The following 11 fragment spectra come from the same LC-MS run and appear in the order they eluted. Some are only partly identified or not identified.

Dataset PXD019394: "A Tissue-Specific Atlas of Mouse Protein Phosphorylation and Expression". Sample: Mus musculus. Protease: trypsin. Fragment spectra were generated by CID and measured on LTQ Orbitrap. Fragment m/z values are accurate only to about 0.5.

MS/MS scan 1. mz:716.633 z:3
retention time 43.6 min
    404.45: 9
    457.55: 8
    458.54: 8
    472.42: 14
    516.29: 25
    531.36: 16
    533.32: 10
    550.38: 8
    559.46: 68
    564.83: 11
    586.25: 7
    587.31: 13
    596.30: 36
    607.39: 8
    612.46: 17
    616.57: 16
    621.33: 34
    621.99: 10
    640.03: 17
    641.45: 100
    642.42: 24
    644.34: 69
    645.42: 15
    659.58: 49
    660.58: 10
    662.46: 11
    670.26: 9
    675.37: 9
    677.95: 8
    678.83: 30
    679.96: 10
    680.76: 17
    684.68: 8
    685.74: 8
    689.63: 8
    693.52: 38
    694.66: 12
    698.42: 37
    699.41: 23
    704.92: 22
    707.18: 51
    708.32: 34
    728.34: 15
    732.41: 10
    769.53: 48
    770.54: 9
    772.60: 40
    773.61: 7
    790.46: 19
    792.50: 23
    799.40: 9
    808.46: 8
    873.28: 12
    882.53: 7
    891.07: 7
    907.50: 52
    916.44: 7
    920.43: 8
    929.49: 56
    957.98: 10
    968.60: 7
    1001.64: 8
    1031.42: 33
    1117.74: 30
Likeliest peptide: unknown

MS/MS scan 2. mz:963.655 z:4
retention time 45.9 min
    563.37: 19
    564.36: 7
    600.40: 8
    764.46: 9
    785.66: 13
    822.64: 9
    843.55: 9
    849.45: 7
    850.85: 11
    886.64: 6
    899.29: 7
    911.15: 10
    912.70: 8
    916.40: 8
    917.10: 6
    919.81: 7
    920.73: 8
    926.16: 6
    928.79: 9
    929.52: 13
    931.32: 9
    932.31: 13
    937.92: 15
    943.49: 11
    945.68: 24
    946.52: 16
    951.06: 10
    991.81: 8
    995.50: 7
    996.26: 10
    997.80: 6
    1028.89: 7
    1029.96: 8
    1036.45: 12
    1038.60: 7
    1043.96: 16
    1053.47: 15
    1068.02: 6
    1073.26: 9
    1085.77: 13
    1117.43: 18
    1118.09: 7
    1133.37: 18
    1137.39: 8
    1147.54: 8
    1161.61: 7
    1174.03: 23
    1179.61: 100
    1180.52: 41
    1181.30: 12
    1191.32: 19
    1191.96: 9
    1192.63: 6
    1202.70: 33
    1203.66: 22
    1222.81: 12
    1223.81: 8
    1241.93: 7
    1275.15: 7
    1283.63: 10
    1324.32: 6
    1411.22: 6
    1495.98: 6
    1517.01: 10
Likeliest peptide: WEGEDEDEDVKDNWDDDDDENKEEAEVKPEVK at M+1 (prob. 60%); alternatively WEGEDEDEDVKDNWDDDDDEN[Deamidated]KEEAEVKPEVK (prob. 20%); alternatively anything else (prob. 20%)
Peak labels (best match):
y5: 600.40
y14^2: 822.64
y23^3: 916.40
y16^2: 937.92
y28^3: 1117.43
y30^3: 1179.61
y20^2: 1202.70
b21^2: 1283.63
y22^2: 1324.32
y25^2: 1495.98

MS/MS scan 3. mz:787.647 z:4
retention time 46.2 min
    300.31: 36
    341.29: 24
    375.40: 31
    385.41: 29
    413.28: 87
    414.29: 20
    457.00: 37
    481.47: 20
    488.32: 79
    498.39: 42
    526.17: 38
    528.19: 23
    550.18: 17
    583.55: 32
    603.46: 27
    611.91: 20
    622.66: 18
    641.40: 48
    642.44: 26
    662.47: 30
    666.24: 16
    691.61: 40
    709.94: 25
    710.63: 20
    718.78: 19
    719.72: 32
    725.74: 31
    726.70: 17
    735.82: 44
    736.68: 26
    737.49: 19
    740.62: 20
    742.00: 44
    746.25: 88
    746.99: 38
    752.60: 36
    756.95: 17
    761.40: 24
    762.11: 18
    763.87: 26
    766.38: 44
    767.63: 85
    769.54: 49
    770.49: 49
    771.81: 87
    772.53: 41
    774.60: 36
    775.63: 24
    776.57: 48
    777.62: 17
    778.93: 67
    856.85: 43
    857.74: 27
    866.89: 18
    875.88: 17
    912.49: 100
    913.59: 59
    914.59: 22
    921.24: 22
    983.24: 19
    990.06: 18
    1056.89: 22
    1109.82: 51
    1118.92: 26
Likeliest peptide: ALSDHHVYLEGTLLKPNM[Oxidation]VTPGHAC[Propionamide]TQK (prob. 35%); alternatively anything else (prob. 65%)
Peak labels:
y4: 550.18
b10^2: 583.55
b11^2: 611.91
b12^2: 662.47
b13^2: 718.78
b20^3: 746.25
y15^2: 856.85
b24^3: 866.89
y8: 912.49
y8+i: 913.59
y24^3: 921.24
y19^2: 1056.89
b20^2: 1118.92

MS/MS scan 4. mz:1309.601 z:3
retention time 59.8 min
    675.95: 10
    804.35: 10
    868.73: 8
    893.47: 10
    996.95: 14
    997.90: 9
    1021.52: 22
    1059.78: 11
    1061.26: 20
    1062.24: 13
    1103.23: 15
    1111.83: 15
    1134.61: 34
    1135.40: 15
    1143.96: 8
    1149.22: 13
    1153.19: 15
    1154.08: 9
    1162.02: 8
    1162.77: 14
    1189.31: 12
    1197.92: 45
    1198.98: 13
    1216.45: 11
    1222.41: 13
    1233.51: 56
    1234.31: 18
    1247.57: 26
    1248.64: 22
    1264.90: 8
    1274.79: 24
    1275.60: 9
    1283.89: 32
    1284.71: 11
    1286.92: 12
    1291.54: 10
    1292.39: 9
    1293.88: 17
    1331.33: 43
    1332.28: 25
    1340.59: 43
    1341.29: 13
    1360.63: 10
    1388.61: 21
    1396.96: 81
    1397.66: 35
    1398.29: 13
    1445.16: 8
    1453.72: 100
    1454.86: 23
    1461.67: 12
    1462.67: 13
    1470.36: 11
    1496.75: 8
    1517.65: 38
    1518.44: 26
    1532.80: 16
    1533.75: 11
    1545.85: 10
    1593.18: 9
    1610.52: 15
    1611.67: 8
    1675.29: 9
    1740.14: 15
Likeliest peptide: RAAC[Carbamidomethyl]EQLHQQQQ[Deamidated]QQQEETTAATLLLQGEEEGEED (prob. 25%); alternatively RAAC[Carbamidomethyl]EQLHQQQQQ[Deamidated]QQEETTAATLLLQGEEEGEED (prob. 20%); alternatively RAAC[Carbamidomethyl]EQLHQQQ[Deamidated]QQQQEETTAATLLLQGEEEGEED (prob. 10%); alternatively RAAC[Carbamidomethyl]EQLHQ[Deamidated]QQQQQQEETTAATLLLQGEEEGEED (prob. 10%); alternatively anything else (prob. 35%)
Peak labels (best match):
b11^2: 675.95
b14^2: 868.73
y8: 893.47
y9: 1021.52
b18-18^2: 1103.23
y10: 1134.61
b19^2: 1162.77
b20-18^2: 1189.31
b20^2: 1197.92
b21^2: 1233.51
y11: 1247.57
y11+i: 1248.64
b22^2: 1283.89
b23^2: 1340.59
y12: 1360.63
b24^2: 1396.96
b25^2: 1453.72
y13: 1461.67
b12-17: 1462.67
b26^2: 1517.65
y14: 1532.80
y14+i: 1533.75
b29^2: 1675.29
b30^2: 1740.14

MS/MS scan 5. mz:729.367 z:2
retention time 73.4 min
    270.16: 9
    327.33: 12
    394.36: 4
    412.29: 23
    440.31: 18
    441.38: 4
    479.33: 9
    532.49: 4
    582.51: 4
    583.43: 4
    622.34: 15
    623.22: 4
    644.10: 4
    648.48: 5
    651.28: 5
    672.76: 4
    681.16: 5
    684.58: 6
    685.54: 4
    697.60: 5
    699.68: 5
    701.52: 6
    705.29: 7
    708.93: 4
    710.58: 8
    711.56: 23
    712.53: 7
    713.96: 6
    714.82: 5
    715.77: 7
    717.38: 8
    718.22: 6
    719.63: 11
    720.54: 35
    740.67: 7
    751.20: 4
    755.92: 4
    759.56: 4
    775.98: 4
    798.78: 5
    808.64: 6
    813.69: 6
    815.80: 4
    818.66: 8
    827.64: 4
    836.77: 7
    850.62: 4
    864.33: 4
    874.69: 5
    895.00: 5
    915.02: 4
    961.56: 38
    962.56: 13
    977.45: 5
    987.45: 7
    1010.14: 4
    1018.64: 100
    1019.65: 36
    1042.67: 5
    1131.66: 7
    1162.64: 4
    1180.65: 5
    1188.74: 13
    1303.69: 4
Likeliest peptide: PGDGIGPEISASVMK (prob. 99%)
Peak labels:
b3: 270.16
b4: 327.33
a5: 412.29
b5: 440.31
b5+i: 441.38
b6-18: 479.33
y6: 622.34
y6+i: 623.22
y7-18: 717.38
precursor-18^2: 720.54
y9: 961.56
y9+i: 962.56
y10: 1018.64
y10+i: 1019.65
y11: 1131.66
b13-18: 1162.64
b13: 1180.65
y12: 1188.74
y13: 1303.69

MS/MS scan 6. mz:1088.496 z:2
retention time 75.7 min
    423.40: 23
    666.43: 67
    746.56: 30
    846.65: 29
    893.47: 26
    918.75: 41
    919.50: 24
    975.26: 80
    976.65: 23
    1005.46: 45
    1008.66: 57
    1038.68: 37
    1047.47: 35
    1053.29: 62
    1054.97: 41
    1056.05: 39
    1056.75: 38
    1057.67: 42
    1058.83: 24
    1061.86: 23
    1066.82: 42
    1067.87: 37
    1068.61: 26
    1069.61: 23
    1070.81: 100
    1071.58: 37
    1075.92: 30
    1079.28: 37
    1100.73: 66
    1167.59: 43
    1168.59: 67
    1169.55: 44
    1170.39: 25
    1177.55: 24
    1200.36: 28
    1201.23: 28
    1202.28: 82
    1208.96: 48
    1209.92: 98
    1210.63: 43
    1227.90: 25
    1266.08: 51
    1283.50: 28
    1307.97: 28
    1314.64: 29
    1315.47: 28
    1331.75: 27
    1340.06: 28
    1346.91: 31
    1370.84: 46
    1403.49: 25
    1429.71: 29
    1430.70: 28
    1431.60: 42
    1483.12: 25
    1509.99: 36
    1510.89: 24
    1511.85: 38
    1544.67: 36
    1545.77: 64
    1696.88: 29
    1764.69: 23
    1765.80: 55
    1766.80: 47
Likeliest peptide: LLLAGYDDFN[Deamidated]C[Carbamidomethyl]NIWDAM[Oxidation]K (prob. 85%); alternatively LLLAGYDDFNC[Carbamidomethyl]NIWDAM[Oxidation]K at M+1 (prob. 10%)
Peak labels (best match):
y5: 666.43
b7: 746.56
y7: 893.47
b9: 1008.66
precursor-18^2: 1079.28
y9: 1168.59
y9+i: 1169.55
y11: 1430.70
y12: 1545.77
b14: 1696.88
y14: 1765.80
y14+i: 1766.80

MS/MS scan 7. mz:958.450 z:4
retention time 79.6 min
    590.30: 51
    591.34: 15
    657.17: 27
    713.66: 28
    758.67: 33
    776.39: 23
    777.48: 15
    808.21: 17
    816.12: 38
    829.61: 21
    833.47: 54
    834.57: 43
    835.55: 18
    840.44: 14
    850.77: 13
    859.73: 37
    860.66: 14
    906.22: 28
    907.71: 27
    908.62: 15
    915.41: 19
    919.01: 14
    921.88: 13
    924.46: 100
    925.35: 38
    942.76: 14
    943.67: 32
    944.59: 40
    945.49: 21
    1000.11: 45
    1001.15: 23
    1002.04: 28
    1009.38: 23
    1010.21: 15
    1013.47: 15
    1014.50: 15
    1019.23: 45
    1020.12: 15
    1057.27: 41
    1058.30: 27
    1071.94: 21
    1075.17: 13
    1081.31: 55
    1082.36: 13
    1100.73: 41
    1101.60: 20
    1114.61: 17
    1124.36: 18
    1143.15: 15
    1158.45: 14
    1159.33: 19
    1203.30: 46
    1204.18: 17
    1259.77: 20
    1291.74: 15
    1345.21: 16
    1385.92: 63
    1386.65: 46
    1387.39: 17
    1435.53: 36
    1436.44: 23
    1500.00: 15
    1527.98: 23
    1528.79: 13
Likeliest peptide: IM[Oxidation]RPTDVPDTGLLC[Carbamidomethyl]DLLWSDPDKDVQ[Deamidated]GWGENDR (prob. 20%); alternatively IM[Oxidation]RPTDVPDTGLLC[Carbamidomethyl]DLLWSDPDKDVQGWGENDR at M+1 (prob. 10%); alternatively IM[Oxidation]RPTDVPDTGLLC[Carbamidomethyl]DLLWSDPDKDVQGWGEN[Deamidated]DR (prob. 5%); alternatively anything else (prob. 65%)
Peak labels (best match):
y5: 590.30
y5+i: 591.34
b12^2: 657.17
b13^2: 713.66
y6: 776.39
y6+i: 777.48
b7: 829.61
y7: 833.47
b16^2: 907.71
b24^3: 924.46
y17^2: 1009.38
b27^3: 1019.23
b18^2: 1057.27
b28^3: 1081.31
b19^2: 1100.73
y19-18^2 or a10: 1114.61
y10-18 or b20^2: 1158.45
y20^2: 1203.30
y23^2: 1345.21
b24^2: 1385.92
b25^2: 1435.53
b26^2: 1500.00

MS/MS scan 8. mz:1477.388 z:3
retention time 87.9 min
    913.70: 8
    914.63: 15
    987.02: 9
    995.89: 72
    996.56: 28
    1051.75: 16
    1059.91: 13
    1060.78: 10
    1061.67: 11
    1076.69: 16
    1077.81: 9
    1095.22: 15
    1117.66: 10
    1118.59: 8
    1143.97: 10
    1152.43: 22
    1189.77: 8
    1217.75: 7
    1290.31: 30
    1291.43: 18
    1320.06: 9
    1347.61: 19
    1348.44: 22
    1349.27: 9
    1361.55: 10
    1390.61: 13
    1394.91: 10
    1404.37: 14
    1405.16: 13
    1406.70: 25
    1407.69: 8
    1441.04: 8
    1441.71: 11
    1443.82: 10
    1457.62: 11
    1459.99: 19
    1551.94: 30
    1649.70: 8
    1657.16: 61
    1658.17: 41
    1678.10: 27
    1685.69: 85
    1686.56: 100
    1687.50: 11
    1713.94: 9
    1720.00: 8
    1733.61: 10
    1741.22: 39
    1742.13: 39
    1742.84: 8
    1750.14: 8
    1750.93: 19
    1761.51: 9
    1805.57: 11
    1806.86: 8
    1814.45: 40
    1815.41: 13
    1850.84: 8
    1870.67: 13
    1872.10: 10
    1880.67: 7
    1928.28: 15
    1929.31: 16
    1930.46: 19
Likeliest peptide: VLTC[Carbamidomethyl]TDLEQGPNFFLDFEN[Deamidated]AQPTESEKEIYNQVNVVLK (prob. 30%); alternatively VLTC[Carbamidomethyl]TDLEQGPNFFLDFENAQPTESEKEIYNQVN[Deamidated]VVLK (prob. 15%); alternatively VLTC[Carbamidomethyl]TDLEQGPNFFLDFENAQ[Deamidated]PTESEKEIYNQVNVVLK (prob. 15%); alternatively VLTC[Carbamidomethyl]TDLEQGPN[Deamidated]FFLDFENAQPTESEKEIYNQVNVVLK (prob. 10%); alternatively anything else (prob. 30%)
Peak labels (best match):
y8: 913.70
y17^2: 995.89
y9: 1076.69
y9+i: 1077.81
y19^2: 1095.22
b10: 1117.66
b10+i: 1118.59
y10: 1189.77
y22^2: 1290.31
b23^2 or y34^3: 1320.06
y23^2: 1348.44
b13-18: 1457.62
y26^2: 1551.94
y28^2: 1657.16
b29^2: 1678.10
y29^2: 1685.69
y30^2: 1750.14
y31^2: 1814.45
b16: 1850.84
b32^2: 1880.67

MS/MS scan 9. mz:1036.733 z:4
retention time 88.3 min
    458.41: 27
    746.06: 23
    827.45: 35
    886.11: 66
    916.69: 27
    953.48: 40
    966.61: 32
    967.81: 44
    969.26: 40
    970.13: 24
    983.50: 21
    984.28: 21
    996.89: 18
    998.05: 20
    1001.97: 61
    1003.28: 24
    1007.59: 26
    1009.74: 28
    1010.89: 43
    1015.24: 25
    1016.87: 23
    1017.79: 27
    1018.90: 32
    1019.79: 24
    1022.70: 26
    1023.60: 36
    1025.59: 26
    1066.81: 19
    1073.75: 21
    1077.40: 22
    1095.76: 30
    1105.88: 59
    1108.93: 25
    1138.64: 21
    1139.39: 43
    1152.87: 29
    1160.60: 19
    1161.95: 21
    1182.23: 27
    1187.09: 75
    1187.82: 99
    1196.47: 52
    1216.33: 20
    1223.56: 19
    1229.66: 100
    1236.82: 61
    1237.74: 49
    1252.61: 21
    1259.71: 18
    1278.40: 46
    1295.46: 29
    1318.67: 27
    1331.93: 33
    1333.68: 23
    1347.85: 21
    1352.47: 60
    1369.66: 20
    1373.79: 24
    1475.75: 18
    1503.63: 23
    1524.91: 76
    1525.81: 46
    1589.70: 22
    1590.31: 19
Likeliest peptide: IPDPSTWNLNPDASYVYFC[Carbamidomethyl]AN[Deamidated]ETVHGVEFDFVPDVK (prob. 35%); alternatively IPDPSTWN[Deamidated]LNPDASYVYFC[Carbamidomethyl]ANETVHGVEFDFVPDVK (prob. 15%); alternatively IPDPSTWNLNPDASYVYFC[Carbamidomethyl]ANETVHGVEFDFVPDVK at M+1 (prob. 15%); alternatively anything else (prob. 35%)
Peak labels (best match):
y4: 458.41
y8: 966.61
y9: 1095.76
y19^2: 1105.88
b10: 1138.64
y20^2: 1187.82
b22^2: 1278.40
y22^2: 1318.67
b12-17: 1333.68
b24-18^2: 1369.66
b26^2: 1475.75
y26^2: 1503.63
b28^2: 1589.70

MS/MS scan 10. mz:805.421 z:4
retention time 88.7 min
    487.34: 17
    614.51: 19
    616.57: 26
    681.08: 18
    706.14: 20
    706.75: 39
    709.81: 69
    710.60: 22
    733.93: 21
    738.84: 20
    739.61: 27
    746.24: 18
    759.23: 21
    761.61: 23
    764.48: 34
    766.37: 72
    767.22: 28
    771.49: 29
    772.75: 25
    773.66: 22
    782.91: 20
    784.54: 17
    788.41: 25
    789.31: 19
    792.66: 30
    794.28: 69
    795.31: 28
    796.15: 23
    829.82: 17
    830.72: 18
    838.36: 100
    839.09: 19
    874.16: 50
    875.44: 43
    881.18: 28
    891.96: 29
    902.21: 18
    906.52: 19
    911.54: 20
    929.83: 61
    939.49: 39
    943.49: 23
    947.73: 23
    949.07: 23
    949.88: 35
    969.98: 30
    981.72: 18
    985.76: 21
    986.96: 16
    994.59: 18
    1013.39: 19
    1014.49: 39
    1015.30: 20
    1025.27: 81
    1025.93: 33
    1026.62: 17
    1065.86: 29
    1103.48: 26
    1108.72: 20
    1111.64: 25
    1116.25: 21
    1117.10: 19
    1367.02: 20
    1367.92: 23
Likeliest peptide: HYLDQLNHILGILGSPSQEDLN[Deamidated]C[Carbamidomethyl]IINLK (prob. 30%); alternatively HYLDQLNHILGILGSPSQEDLNC[Carbamidomethyl]IIN[Deamidated]LK (prob. 15%); alternatively HYLDQ[Deamidated]LNHILGILGSPSQEDLNC[Carbamidomethyl]IINLK (prob. 15%); alternatively HYLDQLN[Deamidated]HILGILGSPSQEDLNC[Carbamidomethyl]IINLK (prob. 10%); alternatively anything else (prob. 30%)
Peak labels (best match):
y4: 487.34
y11^2: 681.08
b12^2: 709.81
b13^2: 766.37
b14^2: 794.28
b15^2: 838.36
b23^3: 874.16
y7: 875.44
b17^2: 929.83
b27^3: 1025.27
y9: 1103.48
b20^2: 1116.25
b24^2: 1367.02

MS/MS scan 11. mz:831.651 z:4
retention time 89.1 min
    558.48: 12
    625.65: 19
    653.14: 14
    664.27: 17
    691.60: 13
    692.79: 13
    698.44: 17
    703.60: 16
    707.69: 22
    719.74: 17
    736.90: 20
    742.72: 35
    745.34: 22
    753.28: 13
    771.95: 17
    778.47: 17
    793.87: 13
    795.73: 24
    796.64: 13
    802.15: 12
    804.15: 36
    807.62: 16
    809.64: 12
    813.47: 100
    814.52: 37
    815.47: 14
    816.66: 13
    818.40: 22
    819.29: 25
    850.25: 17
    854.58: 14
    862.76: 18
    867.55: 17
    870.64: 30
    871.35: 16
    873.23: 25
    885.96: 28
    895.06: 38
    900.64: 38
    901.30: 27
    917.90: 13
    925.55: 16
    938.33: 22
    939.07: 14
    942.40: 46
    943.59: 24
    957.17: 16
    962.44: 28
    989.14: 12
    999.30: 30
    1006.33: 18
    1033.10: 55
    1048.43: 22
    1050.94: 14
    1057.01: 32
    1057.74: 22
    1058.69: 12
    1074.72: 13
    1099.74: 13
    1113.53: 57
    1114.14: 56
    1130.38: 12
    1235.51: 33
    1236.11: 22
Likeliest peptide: VEIVAINDPFIDLNYMVYMFQYDSTHGK at M+1 (prob. 25%); alternatively VEIVAINDPFIDLNYMVYMFQ[Deamidated]YDSTHGK (prob. 20%); alternatively VEIVAINDPFIDLN[Deamidated]YMVYMFQYDSTHGK (prob. 10%); alternatively anything else (prob. 45%)
Peak labels (best match):
y18^3: 742.72
y13^2: 804.15
b8: 854.58
y15^2: 942.40
y16^2: 999.30
y20^2: 1235.51